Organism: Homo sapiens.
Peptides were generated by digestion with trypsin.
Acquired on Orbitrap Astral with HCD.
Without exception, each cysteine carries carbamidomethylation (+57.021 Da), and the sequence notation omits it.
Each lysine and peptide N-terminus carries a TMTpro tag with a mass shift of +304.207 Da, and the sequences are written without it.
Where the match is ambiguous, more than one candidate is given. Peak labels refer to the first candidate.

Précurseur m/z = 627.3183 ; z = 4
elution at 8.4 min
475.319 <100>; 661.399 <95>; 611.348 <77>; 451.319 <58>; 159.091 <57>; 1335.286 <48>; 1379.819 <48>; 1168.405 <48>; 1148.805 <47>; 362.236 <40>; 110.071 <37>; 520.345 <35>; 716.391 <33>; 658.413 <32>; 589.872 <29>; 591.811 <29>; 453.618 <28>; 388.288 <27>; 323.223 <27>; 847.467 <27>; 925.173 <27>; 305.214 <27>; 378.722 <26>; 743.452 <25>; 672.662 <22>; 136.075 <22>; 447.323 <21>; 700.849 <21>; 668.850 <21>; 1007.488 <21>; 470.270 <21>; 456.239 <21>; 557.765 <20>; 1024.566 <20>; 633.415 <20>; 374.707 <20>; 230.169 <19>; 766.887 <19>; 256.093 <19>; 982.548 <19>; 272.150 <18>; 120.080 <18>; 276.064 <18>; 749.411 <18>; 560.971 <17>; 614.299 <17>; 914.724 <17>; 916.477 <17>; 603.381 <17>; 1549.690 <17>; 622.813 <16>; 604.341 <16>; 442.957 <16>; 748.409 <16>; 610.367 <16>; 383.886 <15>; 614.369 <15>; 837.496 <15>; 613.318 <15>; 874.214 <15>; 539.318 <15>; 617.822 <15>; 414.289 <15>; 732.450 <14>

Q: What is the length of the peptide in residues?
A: It has 16 residues.

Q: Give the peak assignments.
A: 451.319 y1 +K; 611.348 y2 +C; 748.409 y3 +H; 374.707 y3++; 456.239 y4++ +Y; 1024.566 y5 +L; 591.811 y7++ +TG; 700.849 y9++ +M(ox)A; 362.236 b1 +G; 475.319 b2 +L; 661.399 b3 +W; 847.467 b5 +AD; 1007.488 b6 +C; 668.850 y9-CH4SO++; 447.323 a2; 622.813 precursor-H2O++++; 276.064 internal-DC; 110.071 H immonium; 136.075 Y immonium; 159.091 W immonium; 305.214 tag ion

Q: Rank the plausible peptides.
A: GLWADCVM(ox)ATGLYHCK (confidence 0.99)

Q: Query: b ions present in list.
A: b1, b2, b3, b5 and b6.

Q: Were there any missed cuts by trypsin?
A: Zero missed sites.

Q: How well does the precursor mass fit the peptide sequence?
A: The expected m/z is 627.3189, making the error -0.9 ppm.